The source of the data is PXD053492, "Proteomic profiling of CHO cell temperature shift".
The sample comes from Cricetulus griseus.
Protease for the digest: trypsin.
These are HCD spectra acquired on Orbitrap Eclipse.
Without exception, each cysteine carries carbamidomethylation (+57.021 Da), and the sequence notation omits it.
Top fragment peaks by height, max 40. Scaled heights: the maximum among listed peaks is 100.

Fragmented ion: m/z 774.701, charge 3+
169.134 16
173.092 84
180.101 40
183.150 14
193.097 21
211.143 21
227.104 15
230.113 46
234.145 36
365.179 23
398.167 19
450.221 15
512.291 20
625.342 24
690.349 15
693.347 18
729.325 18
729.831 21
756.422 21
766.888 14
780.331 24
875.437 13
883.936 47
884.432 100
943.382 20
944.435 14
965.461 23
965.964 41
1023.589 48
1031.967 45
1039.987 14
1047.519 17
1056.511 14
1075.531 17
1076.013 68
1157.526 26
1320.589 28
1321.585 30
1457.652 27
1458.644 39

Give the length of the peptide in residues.
It contains 20 residues.

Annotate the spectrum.
173.092: b2
230.113: b3
234.145: y2
450.221: y4
690.349: b12++
729.325: y12++
729.831: y12++ isotope
780.331: y7
883.936: y15++
943.382: y8
965.461: y16++
965.964: y16++ isotope
1157.526: y10
1320.589: y11
1321.585: y11 isotope
1457.652: y12
1458.644: y12 isotope

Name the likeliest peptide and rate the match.
TAGYYPLVHYTLYSQDTDSK
Conf.: 99%

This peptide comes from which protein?
5'-nucleotidase domain-containing protein 1 (Nt5dc1, A0A8C2MJB2), residues 437 to 456 (shared; other genes: 1).

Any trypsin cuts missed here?
Missed cleavages: none.